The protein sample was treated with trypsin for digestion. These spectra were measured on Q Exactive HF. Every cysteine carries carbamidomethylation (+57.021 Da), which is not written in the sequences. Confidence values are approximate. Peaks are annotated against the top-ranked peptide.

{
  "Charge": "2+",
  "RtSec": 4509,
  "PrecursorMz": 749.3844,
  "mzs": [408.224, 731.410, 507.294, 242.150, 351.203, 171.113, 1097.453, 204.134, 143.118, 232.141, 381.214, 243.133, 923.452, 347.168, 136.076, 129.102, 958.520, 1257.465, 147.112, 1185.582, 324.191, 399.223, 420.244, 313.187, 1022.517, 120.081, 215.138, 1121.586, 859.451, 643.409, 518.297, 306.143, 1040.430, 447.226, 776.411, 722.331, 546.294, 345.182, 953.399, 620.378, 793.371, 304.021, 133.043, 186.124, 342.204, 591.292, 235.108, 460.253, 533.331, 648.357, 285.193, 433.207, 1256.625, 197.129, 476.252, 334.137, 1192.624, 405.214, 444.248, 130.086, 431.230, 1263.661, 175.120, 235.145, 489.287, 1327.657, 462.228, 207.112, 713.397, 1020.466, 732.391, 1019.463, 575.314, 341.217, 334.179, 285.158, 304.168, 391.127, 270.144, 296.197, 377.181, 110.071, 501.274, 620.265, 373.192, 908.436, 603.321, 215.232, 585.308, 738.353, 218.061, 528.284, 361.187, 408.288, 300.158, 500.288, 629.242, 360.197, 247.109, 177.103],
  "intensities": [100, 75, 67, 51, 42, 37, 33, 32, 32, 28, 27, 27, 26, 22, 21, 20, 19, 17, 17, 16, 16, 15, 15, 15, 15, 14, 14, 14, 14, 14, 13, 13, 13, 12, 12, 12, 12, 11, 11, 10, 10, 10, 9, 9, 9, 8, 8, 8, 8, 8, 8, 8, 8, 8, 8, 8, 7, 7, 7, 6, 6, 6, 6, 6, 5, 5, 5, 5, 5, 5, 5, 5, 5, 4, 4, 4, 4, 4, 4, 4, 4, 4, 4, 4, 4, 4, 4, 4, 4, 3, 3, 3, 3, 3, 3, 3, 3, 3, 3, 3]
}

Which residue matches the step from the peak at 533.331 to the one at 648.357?
The gap is 115.026, which matches aspartate (D), residue mass 115.027.

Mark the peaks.
147.11 is y1 +K | 420.24 is y4 +SSV | 533.33 is y5 +I | 648.36 is y6 +D | 776.41 is y7 +Q | 923.45 is y8 +M(ox) | 462.23 is y8^2+ | 1022.52 is y9 +V | 1185.58 is y10 +Y | 1256.63 is y11 +A | 1327.66 is y12 +A | 171.11 is b2 +AV | 242.15 is b3 +A | 313.19 is b4 +A | 476.25 is b5 +Y | 575.31 is b6 +V | 129.10 is y1-H2O | 130.09 is y1-NH3 | 859.45 is y8-CH4SO | 958.52 is y9-CH4SO | 1121.59 is y10-CH4SO | 1192.62 is y11-CH4SO | 1263.66 is y12-CH4SO | 143.12 is a2 | 285.19 is a4 | 306.14 is internal AAY | 334.18 is internal AYV | 391.13 is internal M(ox)QD | 405.21 is internal VAAY | 136.08 is immonium Y

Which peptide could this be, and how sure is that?
AVAAYVM(ox)QDISSVK [0.99]

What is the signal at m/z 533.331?
m/z 533.331 = y5; the last 5 residues (ISSVK), charge 1+.